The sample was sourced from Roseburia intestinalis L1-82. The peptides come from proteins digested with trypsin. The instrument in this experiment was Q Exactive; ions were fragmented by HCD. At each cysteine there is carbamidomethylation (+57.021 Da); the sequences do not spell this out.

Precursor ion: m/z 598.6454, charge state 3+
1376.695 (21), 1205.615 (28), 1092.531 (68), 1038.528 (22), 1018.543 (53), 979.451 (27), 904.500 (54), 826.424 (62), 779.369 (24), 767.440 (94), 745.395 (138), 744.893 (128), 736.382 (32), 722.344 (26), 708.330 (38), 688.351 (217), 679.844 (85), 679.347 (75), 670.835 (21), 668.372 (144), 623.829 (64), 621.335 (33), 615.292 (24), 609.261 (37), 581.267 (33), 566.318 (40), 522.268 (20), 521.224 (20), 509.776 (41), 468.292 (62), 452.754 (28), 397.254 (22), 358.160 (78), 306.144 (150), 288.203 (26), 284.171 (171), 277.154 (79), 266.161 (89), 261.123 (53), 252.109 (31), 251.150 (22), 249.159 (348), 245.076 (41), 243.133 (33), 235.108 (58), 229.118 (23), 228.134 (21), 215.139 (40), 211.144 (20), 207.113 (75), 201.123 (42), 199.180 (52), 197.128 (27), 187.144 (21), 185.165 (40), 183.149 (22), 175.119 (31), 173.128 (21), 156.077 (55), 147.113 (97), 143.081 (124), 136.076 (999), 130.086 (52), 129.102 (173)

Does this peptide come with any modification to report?
Negative.

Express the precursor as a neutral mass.
The neutral mass is 1792.914 Da, from (m/z − 1.00728) × 3.

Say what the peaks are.
y1 +K 147.113 | y2 +H 284.171 | y3 +L 397.254 | y4 +A 468.292 | y6 +AE 668.372 | y7 +V 767.440 | y8 +H 904.500 | y8^2 452.754 | y9 +N 1018.543 | y9^2 509.776 | y10^2 +I 566.318 | y11^2 +D 623.829 | y12^2 +E 688.351 | y13^2 +I 744.893 | y14^2 +Y 826.424 | b2 +AA 143.081 | b3 +Y 306.144 | y1-H2O 129.102 | y1-NH3 130.086 | y2-H2O 266.161 | y12-H2O^2 679.347 | y12-NH3^2 679.844 | y13-NH3^2 736.382 | internal-DI-CO 201.123 | internal-AY-CO 207.113 | internal-IE-CO 215.139 | internal-IN 228.134 | internal-DI 229.118 | internal-AY 235.108 | internal-IE 243.133 | internal-ED 245.076 | internal-YI-CO 249.159 | internal-LH 251.150 | internal-NH 252.109 | internal-YI 277.154 | internal-IED 358.160 | internal-YIED 521.224 | immonium Y 136.076 | y13^2 isotope 745.395

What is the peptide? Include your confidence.
AAYIEDINHVAEALHK (0.99)

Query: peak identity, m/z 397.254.
Ion y3 is the peak at m/z 397.254: the last 3 residues (LHK), charge 1+.

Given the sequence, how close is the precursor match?
The error is +2.0 ppm relative to the theoretical m/z of 598.6442.